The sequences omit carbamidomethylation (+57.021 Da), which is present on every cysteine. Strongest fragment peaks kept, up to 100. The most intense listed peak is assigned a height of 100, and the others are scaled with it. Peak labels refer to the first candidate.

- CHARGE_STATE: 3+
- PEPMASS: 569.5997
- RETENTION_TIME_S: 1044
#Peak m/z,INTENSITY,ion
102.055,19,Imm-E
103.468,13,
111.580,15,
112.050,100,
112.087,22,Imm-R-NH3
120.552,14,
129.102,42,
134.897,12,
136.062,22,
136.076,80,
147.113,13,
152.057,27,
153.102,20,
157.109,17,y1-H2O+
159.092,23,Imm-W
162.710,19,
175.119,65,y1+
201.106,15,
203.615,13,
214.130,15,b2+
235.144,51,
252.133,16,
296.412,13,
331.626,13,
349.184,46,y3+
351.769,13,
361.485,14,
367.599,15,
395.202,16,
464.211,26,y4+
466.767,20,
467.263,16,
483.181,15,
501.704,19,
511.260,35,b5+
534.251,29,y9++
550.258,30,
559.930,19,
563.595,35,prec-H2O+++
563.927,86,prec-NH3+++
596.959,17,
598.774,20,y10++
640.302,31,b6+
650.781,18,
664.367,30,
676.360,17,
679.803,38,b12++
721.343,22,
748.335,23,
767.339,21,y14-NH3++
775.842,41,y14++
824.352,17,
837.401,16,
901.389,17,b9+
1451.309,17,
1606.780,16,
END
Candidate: RGPAEESSSWRDSSR, probability 99%
Formula: C68H107N25O27 | Theoretical neutral mass: 1705.7768 Da | Share of listed intensity explained: 40% | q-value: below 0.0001 | From protein: Eukaryotic translation initiation factor 3 subunit A (EIF3A, Q14152) | Protein positions: 1250-1264 | Measured neutral mass: 1705.777 Da

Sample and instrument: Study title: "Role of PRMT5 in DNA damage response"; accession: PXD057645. The sample derives from Homo sapiens. Digest: trypsin. Fragment spectra were generated by HCD and measured on Orbitrap Exploris 240.